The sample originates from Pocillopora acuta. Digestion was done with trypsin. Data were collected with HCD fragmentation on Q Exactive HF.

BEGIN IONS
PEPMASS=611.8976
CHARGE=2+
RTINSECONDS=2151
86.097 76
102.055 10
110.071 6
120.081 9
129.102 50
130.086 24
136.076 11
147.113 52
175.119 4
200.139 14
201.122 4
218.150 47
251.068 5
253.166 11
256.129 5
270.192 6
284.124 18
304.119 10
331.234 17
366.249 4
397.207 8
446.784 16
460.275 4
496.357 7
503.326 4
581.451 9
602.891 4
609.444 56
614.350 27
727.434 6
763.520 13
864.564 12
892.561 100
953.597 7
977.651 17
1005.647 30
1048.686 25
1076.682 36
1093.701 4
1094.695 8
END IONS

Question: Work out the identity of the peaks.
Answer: immonium L/I = 86.097, immonium E = 102.055, y1-H2O = 129.102, y1-NH3 = 130.086, y1 = 147.113, y2-H2O = 200.139, y2-NH3 = 201.122, y2 = 218.150, b2-NH3 = 253.166, b2 = 270.192, int PGE = 284.124, y3 = 331.234, b3-NH3 = 366.249, int LPGE = 397.207, b8^2 = 446.784, y4 = 460.275, b4 = 496.357, b9^2 = 503.326, a5 = 581.451, precursor-H2O^2 = 602.891, b5 = 609.444, y6 = 614.350, y7 = 727.434, b7 = 763.520, a8 = 864.564, b8 = 892.561, y9 = 953.597, a9 = 977.651, b9 = 1005.647, a10 = 1048.686, b10 = 1076.682

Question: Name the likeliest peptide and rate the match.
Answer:
- IRLLLPGELAK [99%]

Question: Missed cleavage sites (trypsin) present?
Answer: Missed cleavage count: 1; located after R2.

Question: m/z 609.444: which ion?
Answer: The ion at m/z 609.444 is b5, corresponding to the first 5 residues (IRLLL), charge 1+.

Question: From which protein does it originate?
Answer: Histone H2B (pdam_00017709, A0A3M6TXL2, Pocillopora damicornis), residues 96 to 106 (not unique: other genes encoding it, 22).